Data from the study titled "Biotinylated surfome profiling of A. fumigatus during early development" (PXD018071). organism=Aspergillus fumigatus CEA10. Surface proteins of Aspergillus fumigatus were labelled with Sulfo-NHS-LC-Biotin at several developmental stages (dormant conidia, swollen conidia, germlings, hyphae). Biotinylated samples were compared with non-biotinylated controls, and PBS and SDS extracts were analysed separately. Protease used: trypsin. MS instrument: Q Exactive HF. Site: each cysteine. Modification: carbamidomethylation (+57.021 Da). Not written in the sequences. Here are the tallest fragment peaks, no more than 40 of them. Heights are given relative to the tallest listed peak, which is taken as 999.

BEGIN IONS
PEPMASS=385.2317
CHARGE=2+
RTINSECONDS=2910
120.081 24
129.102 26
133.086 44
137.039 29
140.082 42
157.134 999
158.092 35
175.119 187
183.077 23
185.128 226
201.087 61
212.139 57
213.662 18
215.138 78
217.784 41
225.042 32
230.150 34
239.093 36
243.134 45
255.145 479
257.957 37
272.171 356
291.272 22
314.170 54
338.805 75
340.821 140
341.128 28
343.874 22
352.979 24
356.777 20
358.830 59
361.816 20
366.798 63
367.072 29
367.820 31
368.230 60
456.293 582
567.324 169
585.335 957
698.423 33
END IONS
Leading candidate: ALEALPR 95%
Chemical formula: C34H60N10O10; Monoisotopic mass: 768.4494 Da; Mass error: -0.7 ppm; Intensity explained: 82%; Backbone bonds with an ion: 5 of 6; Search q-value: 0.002; Protein match: Acetyl-CoA carboxylase (CUT6, A0A9P8NP38); Protein positions: 1200-1206; Species: Aspergillus fumigatus
Fragment ions: y1 = 175.119 | y2 = 272.171 | y4 = 456.293 | y5 = 585.335 | y6 = 698.423 | b2 = 185.128 | b3 = 314.170 | y1-NH3 = 158.092 | y2-NH3 = 255.145 | y3-NH3 = 368.230 | y5-H2O = 567.324 | a2 = 157.134 | int EA-H2O = 183.077 | int EA = 201.087 | int LE-CO = 215.138 | int LE = 243.134